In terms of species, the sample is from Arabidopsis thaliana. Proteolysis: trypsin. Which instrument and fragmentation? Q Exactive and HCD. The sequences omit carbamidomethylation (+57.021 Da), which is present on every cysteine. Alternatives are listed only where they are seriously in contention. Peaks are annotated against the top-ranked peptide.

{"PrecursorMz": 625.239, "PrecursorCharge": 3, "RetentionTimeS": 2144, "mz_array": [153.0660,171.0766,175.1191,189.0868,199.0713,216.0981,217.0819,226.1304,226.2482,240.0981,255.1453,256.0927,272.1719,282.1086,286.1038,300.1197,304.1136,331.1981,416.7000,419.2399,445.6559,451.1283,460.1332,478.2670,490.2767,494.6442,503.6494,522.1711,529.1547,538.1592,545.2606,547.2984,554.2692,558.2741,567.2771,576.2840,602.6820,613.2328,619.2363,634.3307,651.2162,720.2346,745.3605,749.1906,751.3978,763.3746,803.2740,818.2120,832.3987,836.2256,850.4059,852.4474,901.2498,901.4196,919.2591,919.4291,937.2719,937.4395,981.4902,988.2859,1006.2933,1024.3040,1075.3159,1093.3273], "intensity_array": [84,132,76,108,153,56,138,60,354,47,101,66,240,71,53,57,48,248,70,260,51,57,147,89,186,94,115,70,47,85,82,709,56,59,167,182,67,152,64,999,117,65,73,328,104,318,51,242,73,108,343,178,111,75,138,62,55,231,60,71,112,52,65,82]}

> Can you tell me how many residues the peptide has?
Residue count: 16.

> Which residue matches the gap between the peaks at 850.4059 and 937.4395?
Observed 87.0336, residue mass 87.0320, matched to serine (S).

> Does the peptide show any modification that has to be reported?
Yes. Modification entry: phosphorylation on S2 and phosphorylation on S3.

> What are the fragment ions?
internal-ST-H2O: 171.08
y1: 175.12
internal-ST: 189.09
internal-ES-H2O: 199.07
internal-SGA: 216.10
internal-ES: 217.08
b2-H3PO4: 226.13
y2-NH3: 255.15
y2: 272.17
internal-SSE-H2O: 286.10
internal-SSE: 304.11
y8-H2O 2+: 416.70
y3: 419.24
b7-H2O 2+: 460.13
y4: 490.28
b8-H2O 2+: 503.65
b4-H3PO4: 522.17
y5: 547.30
p-H2O 3+: 619.24
y6: 634.33
b5-H3PO4: 651.22
y7-H2O: 745.36
b5: 749.19
y7: 763.37
b6-H2O: 818.21
y8-H2O: 832.40
b6: 836.23
y8: 850.41
b7-H2O: 919.26
y9-H2O: 919.43
b7: 937.27
y9: 937.44
b8-H2O: 1006.29
b8: 1024.30
b9-H2O: 1093.33

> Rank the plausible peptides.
{"RS[+79.9663]S[+79.9663]EESTSSESGAFPR": "very strong, 99%"}

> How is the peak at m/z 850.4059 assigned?
m/z 850.4059 is y8: the last 8 residues (SESGAFPR), charge 1+.

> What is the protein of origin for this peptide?
Phototropin-2 (PHOT2, P93025), residues 104 to 119; the same sequence is also encoded elsewhere (other genes: 1).